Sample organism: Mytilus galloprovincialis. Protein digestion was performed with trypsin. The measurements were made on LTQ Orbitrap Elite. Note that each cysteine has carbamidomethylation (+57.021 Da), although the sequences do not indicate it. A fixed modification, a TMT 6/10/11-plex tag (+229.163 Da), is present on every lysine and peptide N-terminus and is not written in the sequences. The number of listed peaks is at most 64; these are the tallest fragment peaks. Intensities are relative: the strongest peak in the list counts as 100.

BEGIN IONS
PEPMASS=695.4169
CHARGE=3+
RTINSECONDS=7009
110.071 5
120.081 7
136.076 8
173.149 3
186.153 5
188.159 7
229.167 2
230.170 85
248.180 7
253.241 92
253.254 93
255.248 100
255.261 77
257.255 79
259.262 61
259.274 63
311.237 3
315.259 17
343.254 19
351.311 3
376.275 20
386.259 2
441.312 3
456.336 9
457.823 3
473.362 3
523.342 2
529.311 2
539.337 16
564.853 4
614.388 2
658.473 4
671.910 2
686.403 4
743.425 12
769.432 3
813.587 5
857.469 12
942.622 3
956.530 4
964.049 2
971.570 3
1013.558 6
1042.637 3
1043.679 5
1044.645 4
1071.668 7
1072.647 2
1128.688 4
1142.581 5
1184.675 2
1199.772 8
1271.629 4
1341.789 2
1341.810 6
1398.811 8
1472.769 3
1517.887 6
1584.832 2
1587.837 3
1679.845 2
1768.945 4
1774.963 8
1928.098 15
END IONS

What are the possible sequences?
ILKEEGVNGFYK
Conf.: very high, 99%

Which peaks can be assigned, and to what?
{"y1": 376.28, "y2": 539.34, "y3": 686.40, "y4": 743.43, "y5": 857.47, "y6": 956.53, "y7": 1013.56, "y9": 1271.63, "b1": 343.25, "b2": 456.34, "b3": 813.59, "b4": 942.62, "b5": 1071.67, "b6": 1128.69, "b6++": 564.85, "b7++": 614.39, "b8": 1341.81, "b9": 1398.81, "a1": 315.26, "a5": 1043.68, "immonium F": 120.08, "immonium Y": 136.08, "intact tag": 230.17}

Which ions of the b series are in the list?
b1, b2, b3, b4, b5, b6, b7, b8 and b9.

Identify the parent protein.
Solute carrier family 25 (Mitochondrial phosphate transporter), member 3 (MGAL_10B006256, A0A8B6FIW7), residues 233 to 244.